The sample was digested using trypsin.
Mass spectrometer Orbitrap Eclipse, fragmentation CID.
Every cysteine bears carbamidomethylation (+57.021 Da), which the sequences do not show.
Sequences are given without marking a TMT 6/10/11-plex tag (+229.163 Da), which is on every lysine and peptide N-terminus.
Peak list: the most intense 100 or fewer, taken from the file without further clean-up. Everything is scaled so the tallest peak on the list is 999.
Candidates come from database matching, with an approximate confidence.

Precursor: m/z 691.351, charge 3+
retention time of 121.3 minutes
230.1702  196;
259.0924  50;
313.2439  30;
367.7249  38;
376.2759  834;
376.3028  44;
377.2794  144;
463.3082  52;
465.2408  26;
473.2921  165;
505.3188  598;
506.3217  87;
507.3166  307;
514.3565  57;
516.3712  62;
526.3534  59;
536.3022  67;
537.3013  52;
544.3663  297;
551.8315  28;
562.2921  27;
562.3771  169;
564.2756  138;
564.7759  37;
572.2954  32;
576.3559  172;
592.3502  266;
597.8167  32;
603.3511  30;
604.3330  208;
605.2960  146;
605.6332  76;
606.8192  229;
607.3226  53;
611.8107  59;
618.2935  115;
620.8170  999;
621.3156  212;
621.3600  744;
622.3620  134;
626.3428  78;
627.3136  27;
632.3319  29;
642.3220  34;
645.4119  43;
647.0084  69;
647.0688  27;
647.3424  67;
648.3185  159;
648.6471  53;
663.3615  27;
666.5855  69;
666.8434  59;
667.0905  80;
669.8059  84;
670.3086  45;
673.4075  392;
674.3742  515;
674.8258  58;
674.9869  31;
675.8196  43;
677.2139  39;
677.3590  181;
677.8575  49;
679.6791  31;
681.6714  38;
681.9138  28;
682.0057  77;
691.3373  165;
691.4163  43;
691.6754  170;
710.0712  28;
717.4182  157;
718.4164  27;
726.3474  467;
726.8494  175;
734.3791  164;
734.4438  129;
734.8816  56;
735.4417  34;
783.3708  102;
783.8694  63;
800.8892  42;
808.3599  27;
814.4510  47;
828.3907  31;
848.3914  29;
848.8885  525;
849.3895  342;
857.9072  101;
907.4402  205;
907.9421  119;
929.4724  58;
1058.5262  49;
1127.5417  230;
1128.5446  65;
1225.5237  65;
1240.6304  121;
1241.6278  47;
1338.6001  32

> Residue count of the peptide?
It contains 13 residues.

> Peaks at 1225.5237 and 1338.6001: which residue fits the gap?
The spacing of 113.0764 matches leucine or isoleucine (L/I), whose residue mass is 113.0841.

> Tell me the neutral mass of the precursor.
It comes to 2071.031 Da, via (m/z − 1.00728) × 3.

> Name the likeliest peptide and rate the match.
IINEDDES[+79.9663]LLNMK [99%]

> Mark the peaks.
376.2759 y1 | 507.3166 y2 | 621.3600 y3 | 734.4438 y4 | 367.7249 y4^2 | 814.4510 b5 | 929.4724 b6 | 1058.5262 b7 | 1225.5237 b8 | 1338.6001 b9 | 603.3511 y3-H2O | 604.3330 y3-NH3 | 717.4182 y4-NH3 | 1127.5417 b8-H3PO4 | 1240.6304 b9-H3PO4 | 230.1702 whole tag | 377.2794 y1 M+1 | 622.3620 y3 M+1 | 718.4164 y4-NH3 M+1 | 735.4417 y4 M+1 | 1128.5446 b8-H3PO4 M+1 | 1241.6278 b9-H3PO4 M+1

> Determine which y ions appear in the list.
y1, y2, y3 and y4.

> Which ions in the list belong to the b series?
b5, b6, b7, b8 and b9.

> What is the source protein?
Nucleoside transporter 2 (PF3D7_0824400, Q8IB78), residues 20 to 32.